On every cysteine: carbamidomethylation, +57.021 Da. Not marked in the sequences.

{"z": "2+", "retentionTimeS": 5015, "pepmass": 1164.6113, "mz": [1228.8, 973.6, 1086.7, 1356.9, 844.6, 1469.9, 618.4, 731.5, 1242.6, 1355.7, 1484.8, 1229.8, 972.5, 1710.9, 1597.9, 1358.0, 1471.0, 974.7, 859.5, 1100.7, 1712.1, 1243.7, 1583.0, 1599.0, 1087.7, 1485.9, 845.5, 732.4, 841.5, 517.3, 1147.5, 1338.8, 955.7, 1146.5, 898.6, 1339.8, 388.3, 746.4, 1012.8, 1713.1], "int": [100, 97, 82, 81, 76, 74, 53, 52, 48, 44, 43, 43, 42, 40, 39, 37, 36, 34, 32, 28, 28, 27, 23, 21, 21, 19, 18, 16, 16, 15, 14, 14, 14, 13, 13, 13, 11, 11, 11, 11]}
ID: DGEVTDEILQAALEIITEQLK, probability 99%
Chemical formula: C101H170N24O38; Mass error: -1.2 ppm; Bond coverage: 12 of 20; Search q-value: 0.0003; From protein: Uncharacterized HTH-type transcriptional regulator YqaE (yqaE, P45902); Measured neutral mass: 2327.208 Da
Marked peaks: y11 1228.8; y8 973.6; y9 1086.7; y12 1356.9; y7 844.6; y13 1469.9; y5 618.4; y6 731.5; b12 1242.6; b13 1355.7; b14 1484.8; y11 iso1 1229.8; b9 972.5; b16 1710.9; b15 1597.9; y12 iso1 1358.0; y13 iso1 1471.0; y8 iso1 974.7; b8 859.5; b10 1100.7; y15 1712.1; b12 iso1 1243.7; y14 1583.0; b15 iso1 1599.0; y9 iso1 1087.7; b14 iso1 1485.9; y7 iso1 845.5; y6 iso1 732.4; b8-H2O 841.5; y4 517.3; y12-H2O or b13-NH3 1338.8; y17-H2O^2+ or y8-H2O 955.7; y3 388.3; b7 746.4; y15 iso1 1713.1

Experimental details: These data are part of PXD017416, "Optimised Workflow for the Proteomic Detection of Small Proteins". Origin (species): Bacillus subtilis subsp. subtilis str. 168. Sample details: strain: 168 trp+; material: cells (intracellular proteins); extract: Lys-C digest; method: LTQ Orbitrap Elite, CID. Fragmentation mode: CID. Expect fragment mass errors of up to 0.5 m/z.